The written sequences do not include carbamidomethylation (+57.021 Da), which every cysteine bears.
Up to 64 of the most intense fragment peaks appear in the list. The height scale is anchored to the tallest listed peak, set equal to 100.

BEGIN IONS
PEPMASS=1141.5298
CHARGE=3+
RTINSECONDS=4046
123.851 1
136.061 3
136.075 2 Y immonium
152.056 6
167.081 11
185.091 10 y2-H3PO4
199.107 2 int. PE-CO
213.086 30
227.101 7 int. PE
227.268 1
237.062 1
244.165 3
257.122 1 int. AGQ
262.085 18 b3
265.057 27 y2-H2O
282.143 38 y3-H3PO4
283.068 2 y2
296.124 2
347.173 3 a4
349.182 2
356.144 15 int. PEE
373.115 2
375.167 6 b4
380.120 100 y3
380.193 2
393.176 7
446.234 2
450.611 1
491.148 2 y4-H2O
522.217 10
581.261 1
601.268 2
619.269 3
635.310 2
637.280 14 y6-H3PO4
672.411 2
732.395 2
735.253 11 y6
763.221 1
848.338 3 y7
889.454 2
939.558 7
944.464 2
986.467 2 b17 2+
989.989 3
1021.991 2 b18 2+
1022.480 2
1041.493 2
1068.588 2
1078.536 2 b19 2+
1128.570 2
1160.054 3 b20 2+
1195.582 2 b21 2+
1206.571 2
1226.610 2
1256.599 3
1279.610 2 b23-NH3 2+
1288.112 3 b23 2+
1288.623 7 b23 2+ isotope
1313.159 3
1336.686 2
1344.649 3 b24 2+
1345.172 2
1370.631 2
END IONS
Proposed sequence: GGM(+15.99)IQTAEQYQFLHHTLALYAGQLPEEPS(+79.97)P (strong)
Formula: C150H225N38O50PS
Precursor error: -0.4 ppm
Share of listed intensity explained: 68%
Backbone bonds with an ion: 11 of 29
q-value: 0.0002
Species: Homo sapiens
Precursor neutral mass: 3421.568 Da

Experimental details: Source species: Homo sapiens. Enzyme used for proteolysis: trypsin. Fragmentation was carried out by HCD, with Q Exactive Plus as the instrument.